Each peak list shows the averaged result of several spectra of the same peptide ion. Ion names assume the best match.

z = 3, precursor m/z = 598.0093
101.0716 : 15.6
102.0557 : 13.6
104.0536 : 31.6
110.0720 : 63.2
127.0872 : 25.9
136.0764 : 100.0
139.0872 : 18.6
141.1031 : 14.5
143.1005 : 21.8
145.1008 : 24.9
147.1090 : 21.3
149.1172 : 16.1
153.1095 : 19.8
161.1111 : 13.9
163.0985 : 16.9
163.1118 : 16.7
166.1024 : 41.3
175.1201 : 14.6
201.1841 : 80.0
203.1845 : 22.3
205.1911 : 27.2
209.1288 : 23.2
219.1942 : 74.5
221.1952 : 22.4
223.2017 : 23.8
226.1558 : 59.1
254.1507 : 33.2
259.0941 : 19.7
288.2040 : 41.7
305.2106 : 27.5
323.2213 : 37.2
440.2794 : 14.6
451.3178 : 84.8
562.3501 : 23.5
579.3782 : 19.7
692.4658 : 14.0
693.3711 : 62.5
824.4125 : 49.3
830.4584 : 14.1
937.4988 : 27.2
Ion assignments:
Imm-Y: 136.0764
y1+: 451.3178
b4+: 693.3711
b5+: 824.4125
Imm-M: 104.0536
intact tag: 305.2106
b6+: 937.4988
y2-NH3+: 562.3501
y2+: 579.3782
Imm-Q: 101.0716
y3+: 692.4658
Imm-E: 102.0557
Possible sequences:
  (itraq8)-TSAEMLYLQK(itraq8) [99%]
Modifications: an iTRAQ 8-plex tag on the N-terminus and an iTRAQ 8-plex tag on K10
Monoisotopic mass: 1791.0062 Da
Bonds covered: 6 of 9
Species: Escherichia coli
Residues whose order the peaks leave open: T1-E4

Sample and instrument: Sample species: Escherichia coli. Fragmented using HCD.